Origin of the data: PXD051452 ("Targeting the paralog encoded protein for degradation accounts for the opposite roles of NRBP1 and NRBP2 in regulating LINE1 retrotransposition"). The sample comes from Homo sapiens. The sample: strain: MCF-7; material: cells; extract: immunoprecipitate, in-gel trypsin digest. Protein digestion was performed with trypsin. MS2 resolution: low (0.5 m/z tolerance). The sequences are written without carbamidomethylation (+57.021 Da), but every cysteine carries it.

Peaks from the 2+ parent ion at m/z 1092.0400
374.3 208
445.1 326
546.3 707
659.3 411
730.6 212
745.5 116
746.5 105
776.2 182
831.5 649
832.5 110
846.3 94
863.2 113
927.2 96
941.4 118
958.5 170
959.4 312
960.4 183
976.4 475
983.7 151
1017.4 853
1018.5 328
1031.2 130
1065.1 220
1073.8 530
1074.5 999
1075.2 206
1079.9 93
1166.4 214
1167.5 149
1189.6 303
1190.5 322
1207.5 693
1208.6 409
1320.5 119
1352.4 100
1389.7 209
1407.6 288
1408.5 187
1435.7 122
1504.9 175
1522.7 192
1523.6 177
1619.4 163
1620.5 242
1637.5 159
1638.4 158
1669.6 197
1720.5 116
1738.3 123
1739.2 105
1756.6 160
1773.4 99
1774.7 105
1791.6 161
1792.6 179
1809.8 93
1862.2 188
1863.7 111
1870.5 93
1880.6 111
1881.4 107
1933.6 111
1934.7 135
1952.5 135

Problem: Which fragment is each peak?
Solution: 374.3 [y4], 445.1 [y5 +A], 546.3 [y6 +T], 659.3 [y7 +L], 831.5 [y9 +TA], 960.4 [y10 +E], 1017.4 [y11 +G], 1207.5 [y12 +W(+3.99)], 1320.5 [y13 +L], 1407.6 [y14 +S], 1522.7 [y15 +D], 776.2 [b7], 863.2 [b8 +S], 976.4 [b9 +L], 1166.4 [b10 +W(+3.99)], 1809.8 [b17], 1190.5 [y12-NH3], 1389.7 [y14-H2O], 846.3 [b8-NH3], 958.5 [b9-H2O], 959.4 [b9-NH3], 832.5 [y9 isotope], 1018.5 [y11 isotope], 1167.5 [b10 isotope], 1208.6 [y12 isotope], 1408.5 [y14 isotope], 1523.6 [y15 isotope]

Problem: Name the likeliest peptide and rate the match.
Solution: {"AQINSFDSLW(+3.99)GETALTAAAGR": "90%"}

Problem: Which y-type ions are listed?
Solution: y4, y5, y6, y7, y9, y10, y11, y12, y13, y14 and y15.

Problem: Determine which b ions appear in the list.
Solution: b7, b8, b9, b10 and b17.

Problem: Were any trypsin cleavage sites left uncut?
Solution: None.

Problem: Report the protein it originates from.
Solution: Protein TANC2 (TANC2, Q9HCD6), residues 1024 to 1044.